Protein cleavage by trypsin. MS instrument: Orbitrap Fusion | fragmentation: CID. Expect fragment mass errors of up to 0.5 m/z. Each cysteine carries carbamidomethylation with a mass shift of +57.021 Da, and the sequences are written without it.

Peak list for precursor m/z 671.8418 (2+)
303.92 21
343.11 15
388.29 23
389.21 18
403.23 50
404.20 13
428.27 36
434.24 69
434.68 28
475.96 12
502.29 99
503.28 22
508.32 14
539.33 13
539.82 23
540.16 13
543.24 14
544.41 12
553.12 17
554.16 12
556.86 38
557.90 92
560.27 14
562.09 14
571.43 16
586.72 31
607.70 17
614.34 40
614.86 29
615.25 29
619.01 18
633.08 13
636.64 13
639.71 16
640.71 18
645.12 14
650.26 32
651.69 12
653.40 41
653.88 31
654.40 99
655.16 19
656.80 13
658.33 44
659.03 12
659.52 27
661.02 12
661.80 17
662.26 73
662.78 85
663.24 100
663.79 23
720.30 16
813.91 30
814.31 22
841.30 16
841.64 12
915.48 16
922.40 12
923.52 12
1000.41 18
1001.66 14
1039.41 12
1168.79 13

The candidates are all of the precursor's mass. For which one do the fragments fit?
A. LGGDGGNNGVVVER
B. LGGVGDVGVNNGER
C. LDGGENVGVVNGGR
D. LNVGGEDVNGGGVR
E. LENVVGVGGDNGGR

LGGDGGNNGVVVER (A). b and y ions with a match: 13 for A, 8 for B, 10 for C, 6 for D and 3 for E.

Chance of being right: 0.99
Matched peaks: 343.11: b4+ | 403.23: y3+ | 404.20: y3+ 13C | 502.29: y4+ | 503.28: y4+ 13C | 571.43: b7+ | 586.72: y12++ | 658.33: y6+ | 663.24: precursor-H2O++ | 841.30: b10+ | 922.40: b11-H2O+ | 1000.41: y10+ | 1039.41: b12+